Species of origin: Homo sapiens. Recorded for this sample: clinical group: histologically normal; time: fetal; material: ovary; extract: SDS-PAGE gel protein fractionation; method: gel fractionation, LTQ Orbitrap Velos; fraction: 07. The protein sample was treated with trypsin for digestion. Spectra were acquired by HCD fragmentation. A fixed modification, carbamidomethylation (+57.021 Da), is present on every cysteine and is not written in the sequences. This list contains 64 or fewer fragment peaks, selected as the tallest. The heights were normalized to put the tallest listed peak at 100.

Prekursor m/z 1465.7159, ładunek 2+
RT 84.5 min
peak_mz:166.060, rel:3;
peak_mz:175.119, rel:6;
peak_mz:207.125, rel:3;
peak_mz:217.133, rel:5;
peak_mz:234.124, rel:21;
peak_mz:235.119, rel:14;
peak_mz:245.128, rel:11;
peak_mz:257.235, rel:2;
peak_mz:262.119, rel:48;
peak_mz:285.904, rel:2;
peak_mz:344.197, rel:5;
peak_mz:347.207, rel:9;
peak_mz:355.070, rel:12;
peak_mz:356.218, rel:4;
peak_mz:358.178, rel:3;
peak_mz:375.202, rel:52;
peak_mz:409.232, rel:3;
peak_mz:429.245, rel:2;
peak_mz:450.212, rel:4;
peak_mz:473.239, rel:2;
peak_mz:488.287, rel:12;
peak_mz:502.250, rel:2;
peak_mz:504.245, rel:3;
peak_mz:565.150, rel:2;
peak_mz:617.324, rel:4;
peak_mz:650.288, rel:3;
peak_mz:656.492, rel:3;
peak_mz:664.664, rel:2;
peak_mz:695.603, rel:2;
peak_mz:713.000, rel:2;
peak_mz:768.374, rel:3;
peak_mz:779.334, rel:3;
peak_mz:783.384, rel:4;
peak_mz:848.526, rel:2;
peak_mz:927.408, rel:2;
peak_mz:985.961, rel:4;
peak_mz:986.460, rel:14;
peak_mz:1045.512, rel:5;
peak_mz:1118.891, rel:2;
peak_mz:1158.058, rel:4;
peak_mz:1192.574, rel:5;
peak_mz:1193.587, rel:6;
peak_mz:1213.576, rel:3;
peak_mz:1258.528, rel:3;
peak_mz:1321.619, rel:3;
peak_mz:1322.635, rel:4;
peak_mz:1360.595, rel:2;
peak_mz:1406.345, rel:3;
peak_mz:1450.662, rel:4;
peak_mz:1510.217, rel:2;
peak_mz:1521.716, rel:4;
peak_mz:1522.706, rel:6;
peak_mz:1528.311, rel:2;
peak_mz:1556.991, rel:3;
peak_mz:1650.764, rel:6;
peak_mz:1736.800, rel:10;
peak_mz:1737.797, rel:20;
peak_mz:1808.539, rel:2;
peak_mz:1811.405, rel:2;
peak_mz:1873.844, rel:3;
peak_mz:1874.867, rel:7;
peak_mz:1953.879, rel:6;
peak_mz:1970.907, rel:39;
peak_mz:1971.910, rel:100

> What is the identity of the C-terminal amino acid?
Arginine, i.e. R.

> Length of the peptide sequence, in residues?
The peptide has 24 residues.

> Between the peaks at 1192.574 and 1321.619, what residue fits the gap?
A residue mass of 129.043, that of glutamate (E), matches the observed gap of 129.045.

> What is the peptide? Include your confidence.
NFLIEPFVPHSQAEEFYVCIYATR (0.99)

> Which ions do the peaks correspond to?
175.119	y1
207.125	int. PH-CO
217.133	int. PF-CO
234.124	a2
235.119	int. PH
245.128	int. PF
262.119	b2
344.197	int. PFV
347.207	y3
356.218	int. LIE
358.178	b3-NH3
375.202	b3
450.212	int. PHSQ
473.239	int. EPFV
488.287	b4
617.324	b5
650.288	int. PHSQAE
783.384	y6
985.961	y16++
1045.512	y8
1192.574	y9
1193.587	y9 M+1
1213.576	y20-NH3++
1321.619	y10
1450.662	y11
1521.716	y12
1736.800	y14
1737.797	y14 M+1
1873.844	y15
1953.879	y16-NH3
1970.907	y16

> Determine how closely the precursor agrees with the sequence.
Error in ppm: +2.2 (calculated m/z 1465.7127).

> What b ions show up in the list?
b2, b3, b4 and b5.